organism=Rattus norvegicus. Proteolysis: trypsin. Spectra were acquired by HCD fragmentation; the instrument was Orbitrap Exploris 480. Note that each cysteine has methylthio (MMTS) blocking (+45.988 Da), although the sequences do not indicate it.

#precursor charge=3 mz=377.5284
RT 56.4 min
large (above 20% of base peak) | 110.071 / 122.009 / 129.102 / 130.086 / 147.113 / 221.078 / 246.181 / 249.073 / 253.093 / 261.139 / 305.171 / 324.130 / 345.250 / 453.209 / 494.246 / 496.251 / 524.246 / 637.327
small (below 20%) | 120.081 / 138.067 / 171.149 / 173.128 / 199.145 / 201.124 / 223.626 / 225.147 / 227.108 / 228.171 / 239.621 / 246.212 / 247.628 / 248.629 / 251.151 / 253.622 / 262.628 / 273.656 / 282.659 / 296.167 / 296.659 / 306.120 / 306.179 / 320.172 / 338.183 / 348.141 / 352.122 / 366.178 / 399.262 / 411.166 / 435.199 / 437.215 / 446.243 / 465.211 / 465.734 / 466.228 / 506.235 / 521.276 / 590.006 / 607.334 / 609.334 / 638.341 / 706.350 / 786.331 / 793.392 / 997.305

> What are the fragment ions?
147.113 is y1+; 246.181 is y2+; 345.250 is y3+; 173.128 is y3++; 494.246 is y4+; 247.628 is y4++; 607.334 is y5+; 793.392 is y7+; 465.734 is y8++; 201.124 is b2+; 338.183 is b3+; 453.209 is b4+; 227.108 is b4++; 524.246 is b5+; 262.628 is b5++; 637.327 is b6+; 786.331 is b7+; 129.102 is y1-H2O+; 130.086 is y1-NH3+; 228.171 is y2-H2O+; 320.172 is b3-H2O+; 435.199 is b4-H2O+; 506.235 is b5-H2O+; 253.622 is b5-H2O++; 496.251 is a5+; 609.334 is a6+; 171.149 is int(VV-CO); 199.145 is int(VV); 221.078 is int(CV-CO); 249.073 is int(CV); 251.151 is int(LH); 253.093 is int(HD); 324.130 is int(HDA); 348.141 is int(CVV); 366.178 is int(LHD); 437.215 is int(LHDA); 110.071 is H immonium

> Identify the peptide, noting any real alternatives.
  SLHDALCVVK - 0.99

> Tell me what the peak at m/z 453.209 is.
m/z 453.209, ion b4+, the first 4 residues (SLHD), charge 1+.

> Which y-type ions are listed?
y1, y2, y3, y4, y5, y7 and y8.